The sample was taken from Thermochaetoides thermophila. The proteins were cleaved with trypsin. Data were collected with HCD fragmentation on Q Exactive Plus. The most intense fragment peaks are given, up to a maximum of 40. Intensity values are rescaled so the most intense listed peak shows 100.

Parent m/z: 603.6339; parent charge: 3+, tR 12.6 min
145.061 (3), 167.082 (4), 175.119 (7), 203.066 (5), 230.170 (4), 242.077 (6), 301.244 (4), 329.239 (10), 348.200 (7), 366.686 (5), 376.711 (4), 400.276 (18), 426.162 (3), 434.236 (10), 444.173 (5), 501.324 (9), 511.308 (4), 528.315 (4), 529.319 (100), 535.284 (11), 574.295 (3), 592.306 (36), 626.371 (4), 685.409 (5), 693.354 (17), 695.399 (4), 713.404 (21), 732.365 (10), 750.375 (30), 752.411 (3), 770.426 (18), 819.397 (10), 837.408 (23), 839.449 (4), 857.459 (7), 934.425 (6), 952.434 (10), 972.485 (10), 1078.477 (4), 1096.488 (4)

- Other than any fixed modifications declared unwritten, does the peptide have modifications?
  Affirmative: a TMT 6/10/11-plex tag on the N-terminus.

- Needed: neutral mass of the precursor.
  1807.880 Da, from (m/z − 1.00728) × 3.

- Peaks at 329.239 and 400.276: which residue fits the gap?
  The spacing of 71.037 matches alanine (A), whose residue mass is 71.037.

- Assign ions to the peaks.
  y1 at 175.119; y4 at 434.236; y5 at 535.284; y6 at 592.306; y7 at 693.354; y8 at 750.375; y9 at 837.408; y10 at 952.434; y12 at 1096.488; b1 at 329.239; b2 at 400.276; b3 at 529.319; b4 at 626.371; b5 at 713.404; b6 at 770.426; b7 at 857.459; b8 at 972.485; y6-H2O at 574.295; y8-H2O at 732.365; y8-H2O²⁺ at 366.686; y9-H2O at 819.397; y10-H2O at 934.425; y12-H2O at 1078.477; b3-H2O at 511.308; b5-H2O at 695.399; b6-H2O at 752.411; b7-H2O at 839.449; a1 at 301.244; a3 at 501.324; a5 at 685.409; internal SG at 145.061; internal SD at 203.066; internal PSGSD at 444.173; cleaved tag at 230.170

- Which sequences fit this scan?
  [+229.1629]-VAEPSGSDSGTGTSTAR [0.99]

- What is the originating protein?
  Uncharacterized protein (CTHT_0062390, G0SE46, Chaetomium thermophilum), residues 18 to 34.

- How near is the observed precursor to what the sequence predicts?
  With a calculated m/z of 603.6323, the error comes to +2.6 ppm.